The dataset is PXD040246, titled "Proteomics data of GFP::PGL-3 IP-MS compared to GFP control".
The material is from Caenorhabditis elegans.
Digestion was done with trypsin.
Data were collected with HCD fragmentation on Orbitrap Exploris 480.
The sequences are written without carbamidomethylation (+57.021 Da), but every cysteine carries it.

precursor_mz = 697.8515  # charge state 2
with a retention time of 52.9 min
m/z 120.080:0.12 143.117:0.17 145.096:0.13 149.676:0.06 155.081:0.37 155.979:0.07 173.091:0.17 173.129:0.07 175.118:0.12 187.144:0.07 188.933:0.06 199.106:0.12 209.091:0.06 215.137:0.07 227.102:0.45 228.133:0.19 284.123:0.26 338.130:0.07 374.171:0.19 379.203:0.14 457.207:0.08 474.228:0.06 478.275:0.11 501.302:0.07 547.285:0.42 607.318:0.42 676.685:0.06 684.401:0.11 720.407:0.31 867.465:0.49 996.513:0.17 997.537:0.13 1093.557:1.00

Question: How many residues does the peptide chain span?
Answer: 12 residues in total.

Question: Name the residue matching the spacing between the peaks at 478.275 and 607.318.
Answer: The residue matching the gap of 129.043 is glutamate (E), residue mass 129.043.

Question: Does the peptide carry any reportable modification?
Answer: Nope.

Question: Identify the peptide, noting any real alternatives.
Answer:
#1 ATEPEFIEVFGR - 0.99

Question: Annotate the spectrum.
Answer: {"120.080": "imm. F", "145.096": "a2", "155.081": "b2-H2O", "173.091": "b2", "175.118": "y1", "199.106": "int(EP-CO)", "209.091": "int(EP-H2O)", "227.102": "int(EP)", "284.123": "b3-H2O", "374.171": "int(PEF)", "379.203": "y3", "478.275": "y4", "547.285": "y9++", "607.318": "y5", "720.407": "y6", "867.465": "y7", "996.513": "y8", "1093.557": "y9"}